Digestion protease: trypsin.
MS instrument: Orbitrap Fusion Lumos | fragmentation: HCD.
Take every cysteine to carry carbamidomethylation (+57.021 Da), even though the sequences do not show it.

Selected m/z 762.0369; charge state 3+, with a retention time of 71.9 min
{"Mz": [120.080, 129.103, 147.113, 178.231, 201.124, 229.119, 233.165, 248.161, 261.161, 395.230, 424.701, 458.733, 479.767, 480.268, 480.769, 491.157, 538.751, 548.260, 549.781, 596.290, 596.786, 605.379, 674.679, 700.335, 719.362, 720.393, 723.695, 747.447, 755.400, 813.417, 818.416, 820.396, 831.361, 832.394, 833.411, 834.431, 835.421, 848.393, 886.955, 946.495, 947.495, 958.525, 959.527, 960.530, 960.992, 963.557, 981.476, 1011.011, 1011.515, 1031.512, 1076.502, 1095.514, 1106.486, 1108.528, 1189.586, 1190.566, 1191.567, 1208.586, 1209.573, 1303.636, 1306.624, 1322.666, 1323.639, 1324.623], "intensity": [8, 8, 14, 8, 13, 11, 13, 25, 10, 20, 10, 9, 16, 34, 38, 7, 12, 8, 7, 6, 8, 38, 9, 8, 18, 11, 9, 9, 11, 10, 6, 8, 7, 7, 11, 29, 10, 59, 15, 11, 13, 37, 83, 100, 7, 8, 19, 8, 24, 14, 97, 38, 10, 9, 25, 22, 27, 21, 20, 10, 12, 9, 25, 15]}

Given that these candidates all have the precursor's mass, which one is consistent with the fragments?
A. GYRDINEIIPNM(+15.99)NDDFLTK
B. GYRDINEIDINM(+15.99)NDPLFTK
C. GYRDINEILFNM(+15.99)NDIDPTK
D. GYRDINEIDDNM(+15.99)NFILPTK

Answer: B
b and y ions with a match: 5 for A, 16 for B, 5 for C and 8 for D.

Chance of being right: 0.99
Peak annotations:
- 120.080: imm. F
- 129.103: y1-H2O
- 147.113: y1
- 201.124: int(DI-CO)
- 229.119: int(DI)
- 233.165: int(LF-CO)
- 248.161: y2
- 261.161: int(LF)
- 395.230: y3
- 424.701: b7^2
- 491.157: int(NM(+15.99)ND)
- 538.751: b9^2
- 548.260: y9^2
- 596.290: y10-NH3^2
- 720.393: y6
- 820.396: a7
- 831.361: b7-NH3
- 834.431: y7
- 848.393: b7
- 981.476: y8
- 1031.512: y9-CH4SO
- 1076.502: b9
- 1095.514: y9
- 1189.586: b10
- 1191.567: y10-NH3
- 1208.586: y10
- 1303.636: b11
- 1323.639: y11